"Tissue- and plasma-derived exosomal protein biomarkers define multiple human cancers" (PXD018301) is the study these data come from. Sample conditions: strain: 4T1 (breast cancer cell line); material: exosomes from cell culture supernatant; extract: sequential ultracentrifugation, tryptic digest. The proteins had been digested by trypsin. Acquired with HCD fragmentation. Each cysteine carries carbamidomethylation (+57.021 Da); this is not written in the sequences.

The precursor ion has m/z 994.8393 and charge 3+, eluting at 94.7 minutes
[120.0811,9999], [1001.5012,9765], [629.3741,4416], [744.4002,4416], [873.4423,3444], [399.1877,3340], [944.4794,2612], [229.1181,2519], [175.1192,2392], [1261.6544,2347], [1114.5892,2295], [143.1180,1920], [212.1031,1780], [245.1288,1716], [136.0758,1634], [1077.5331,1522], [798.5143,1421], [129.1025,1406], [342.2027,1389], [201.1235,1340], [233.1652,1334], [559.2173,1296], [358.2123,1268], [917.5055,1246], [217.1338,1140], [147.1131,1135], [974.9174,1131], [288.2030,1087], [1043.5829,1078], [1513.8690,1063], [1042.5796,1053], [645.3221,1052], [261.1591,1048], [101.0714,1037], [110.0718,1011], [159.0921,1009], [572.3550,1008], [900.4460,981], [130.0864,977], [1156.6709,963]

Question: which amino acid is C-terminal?
R (arginine).

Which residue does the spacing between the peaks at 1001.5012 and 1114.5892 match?
Observed 113.0880, residue mass 113.0841, matched to leucine or isoleucine (L/I).

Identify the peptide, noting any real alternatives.
EVIFN[Deamidated]SLLCPSVDFVFLGAEDGGQVLR - probable

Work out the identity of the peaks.
* 175.1192 = y1 +R
* 288.2030 = y2 +L
* 572.3550 = y5 +GQV
* 629.3741 = y6 +G
* 744.4002 = y7 +D
* 873.4423 = y8 +E
* 944.4794 = y9 +A
* 1001.5012 = y10 +G
* 1114.5892 = y11 +L
* 1261.6544 = y12 +F
* 229.1181 = b2 +EV
* 342.2027 = b3 +I
* 917.5055 = b8
* 1077.5331 = b9 +C
* 201.1235 = a2
* 233.1652 = internal-IF-CO
* 261.1591 = internal-IF
* 399.1877 = internal-PSVD
* 645.3221 = internal-PSVDFV
* 101.0714 = imm. Q
* 120.0811 = imm. F

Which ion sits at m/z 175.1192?
For m/z 175.1192, the assignment is y1: the last residue (R), charge 1+.

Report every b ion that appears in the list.
b2, b3, b8 and b9.

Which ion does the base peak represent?
The ion observed at m/z 120.0811 is imm. F. It represents the immonium ion of phenylalanine.